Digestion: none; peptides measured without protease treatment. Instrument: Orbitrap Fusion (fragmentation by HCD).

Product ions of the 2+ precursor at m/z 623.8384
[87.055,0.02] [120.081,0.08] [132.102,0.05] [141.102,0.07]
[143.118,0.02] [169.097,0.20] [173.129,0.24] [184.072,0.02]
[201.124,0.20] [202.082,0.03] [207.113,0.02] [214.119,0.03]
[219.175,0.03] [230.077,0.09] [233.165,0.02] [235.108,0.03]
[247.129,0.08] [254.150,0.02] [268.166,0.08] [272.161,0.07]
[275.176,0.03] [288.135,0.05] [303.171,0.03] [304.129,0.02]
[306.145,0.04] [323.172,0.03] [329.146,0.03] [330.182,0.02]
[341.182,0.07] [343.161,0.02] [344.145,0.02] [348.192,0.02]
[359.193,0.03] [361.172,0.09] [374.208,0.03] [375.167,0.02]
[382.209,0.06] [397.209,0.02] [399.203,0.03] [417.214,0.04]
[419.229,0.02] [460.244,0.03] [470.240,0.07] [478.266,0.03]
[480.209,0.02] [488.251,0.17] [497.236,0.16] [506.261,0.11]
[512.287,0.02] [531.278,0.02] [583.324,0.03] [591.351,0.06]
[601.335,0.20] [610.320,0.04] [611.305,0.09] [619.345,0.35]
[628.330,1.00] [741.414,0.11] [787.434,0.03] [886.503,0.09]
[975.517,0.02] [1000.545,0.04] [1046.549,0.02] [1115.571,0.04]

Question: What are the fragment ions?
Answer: {"132.102": "y1 +L", "247.129": "y2 +D", "361.172": "y3 +N", "460.244": "y4 +V", "531.278": "y5 +A", "628.330": "y6 +P", "741.414": "y7 +I", "975.517": "y9 +SF", "1046.549": "y10 +A", "201.124": "b2 +SL", "272.161": "b3 +A", "359.193": "b4 +S", "506.261": "b5 +F", "619.345": "b6 +I", "787.434": "b8 +PA", "886.503": "b9 +V", "1000.545": "b10 +N", "1115.571": "b11 +D", "343.161": "y3-H2O", "344.145": "y3-NH3", "610.320": "y6-H2O", "611.305": "y6-NH3", "254.150": "b3-H2O", "341.182": "b4-H2O", "488.251": "b5-H2O", "601.335": "b6-H2O", "173.129": "a2", "478.266": "a5", "591.351": "a6", "141.102": "int PA-CO", "169.097": "int PA", "202.082": "int ND-CO", "207.113": "int SF-CO", "214.119": "int VN", "230.077": "int ND", "235.108": "int SF", "268.166": "int PAV", "288.135": "int ASF-H2O", "306.145": "int ASF", "329.146": "int VND", "330.182": "int SFI-H2O", "348.192": "int SFI", "382.209": "int PAVN", "419.229": "int LASF", "497.236": "int PAVND", "87.055": "imm. N", "120.081": "imm. F"}

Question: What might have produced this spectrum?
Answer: SLASFIPAVNDL
Conf.: very strong, 99%

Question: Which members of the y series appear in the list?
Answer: y1, y2, y3, y4, y5, y6, y7, y9 and y10.

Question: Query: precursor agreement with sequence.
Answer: Computed m/z 623.8375, giving +1.4 ppm error.

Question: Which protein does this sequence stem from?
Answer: HAUS augmin-like complex subunit 1 (HAUS1, Q96CS2), residues 111 to 122.

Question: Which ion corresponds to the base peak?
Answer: m/z 628.330 is due to y6, that is, the last 6 residues (PAVNDL), charge 1+.